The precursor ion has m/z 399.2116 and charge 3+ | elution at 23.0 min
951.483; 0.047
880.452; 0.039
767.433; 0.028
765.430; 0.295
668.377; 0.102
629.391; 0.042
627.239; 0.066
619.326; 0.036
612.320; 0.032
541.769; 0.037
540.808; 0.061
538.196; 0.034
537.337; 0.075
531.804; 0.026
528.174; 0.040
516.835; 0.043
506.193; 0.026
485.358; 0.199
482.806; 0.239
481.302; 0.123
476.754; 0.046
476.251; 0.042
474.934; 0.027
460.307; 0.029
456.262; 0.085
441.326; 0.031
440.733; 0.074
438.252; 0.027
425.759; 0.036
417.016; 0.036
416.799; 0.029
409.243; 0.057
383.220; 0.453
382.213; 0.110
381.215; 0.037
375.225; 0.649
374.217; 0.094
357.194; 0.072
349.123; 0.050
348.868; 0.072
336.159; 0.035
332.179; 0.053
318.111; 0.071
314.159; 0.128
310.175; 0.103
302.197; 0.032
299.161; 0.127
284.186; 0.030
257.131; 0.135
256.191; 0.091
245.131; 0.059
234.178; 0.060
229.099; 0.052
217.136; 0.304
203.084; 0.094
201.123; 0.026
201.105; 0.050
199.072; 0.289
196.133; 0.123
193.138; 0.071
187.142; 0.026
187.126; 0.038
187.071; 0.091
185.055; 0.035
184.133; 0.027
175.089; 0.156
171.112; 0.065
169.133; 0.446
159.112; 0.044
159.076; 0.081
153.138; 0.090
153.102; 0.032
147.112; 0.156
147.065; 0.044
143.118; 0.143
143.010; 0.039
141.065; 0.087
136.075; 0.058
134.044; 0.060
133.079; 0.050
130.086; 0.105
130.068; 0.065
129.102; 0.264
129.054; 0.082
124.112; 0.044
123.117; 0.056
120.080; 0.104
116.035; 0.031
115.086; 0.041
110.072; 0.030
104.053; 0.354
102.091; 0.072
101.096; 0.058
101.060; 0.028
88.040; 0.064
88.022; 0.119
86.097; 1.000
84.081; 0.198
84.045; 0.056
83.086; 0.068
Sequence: LMADPMKVYK (0.99)
Calculated mass: 1194.6141 Da
Matched intensity: 41%
Bond coverage: 9 of 9
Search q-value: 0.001
Taxon: Homo sapiens
Residues the ladder does not order: none
Ions assigned: 86.097: Imm-L/I, 383.220: y6++, 104.053: Imm-M, 217.136: a2, 765.430: y6, 129.102: y1-H2O, 84.081: Imm-K-NH3, 147.112: y1, 130.086: y1-NH3, 310.175: y2, 668.377: y5, 456.262: int. PMKV, 537.337: y4, 440.733: y7++, 357.194: int. PMK, 318.111: int. MAD, 88.040: Imm-D, 245.131: b2, 136.075: Imm-Y, 409.243: y3, 476.754: y8++ isotope, 476.251: y8++, 880.452: y7, 541.769: y9++, 619.326: int. PMKVY

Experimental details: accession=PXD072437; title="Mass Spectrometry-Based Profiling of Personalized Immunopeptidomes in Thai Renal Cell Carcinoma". The analysed material came from Homo sapiens. Digestion enzyme: none used. Instrument used: Q Exactive HF.